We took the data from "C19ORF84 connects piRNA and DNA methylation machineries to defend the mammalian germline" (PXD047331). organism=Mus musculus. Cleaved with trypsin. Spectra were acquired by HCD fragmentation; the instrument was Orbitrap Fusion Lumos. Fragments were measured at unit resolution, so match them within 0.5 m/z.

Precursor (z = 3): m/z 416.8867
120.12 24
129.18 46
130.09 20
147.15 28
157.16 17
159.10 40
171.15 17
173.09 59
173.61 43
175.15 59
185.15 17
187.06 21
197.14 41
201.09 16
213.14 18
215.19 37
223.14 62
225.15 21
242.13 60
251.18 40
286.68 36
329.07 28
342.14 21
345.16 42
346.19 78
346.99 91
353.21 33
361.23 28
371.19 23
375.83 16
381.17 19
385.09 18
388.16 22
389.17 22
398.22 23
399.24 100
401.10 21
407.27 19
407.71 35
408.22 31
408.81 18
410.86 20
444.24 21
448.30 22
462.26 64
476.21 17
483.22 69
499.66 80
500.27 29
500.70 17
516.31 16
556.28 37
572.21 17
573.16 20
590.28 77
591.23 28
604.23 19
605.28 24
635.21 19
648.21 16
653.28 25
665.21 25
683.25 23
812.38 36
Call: HISVESLHGNR
ID confidence: high
Mods: none
Theoretical neutral mass: 1247.6371 Da
Precursor mass error: +1.0 ppm
Share of listed intensity explained: 29%
Bond coverage: 8 of 10
Protein match: RNA helicase (Ddx43, D3Z6P9)
Location: 509-519
Residues whose order the peaks leave open: S3-V4, G9-N10
Labelled peaks: y1 175.15; y3 346.19; y3++ 173.61; y4 483.22; y4++ 242.13; y6++ 342.14; y7 812.38; y9++ 499.66; y10++ 556.28; b2 251.18; b6 653.28; y1-H2O 157.16; a2 223.14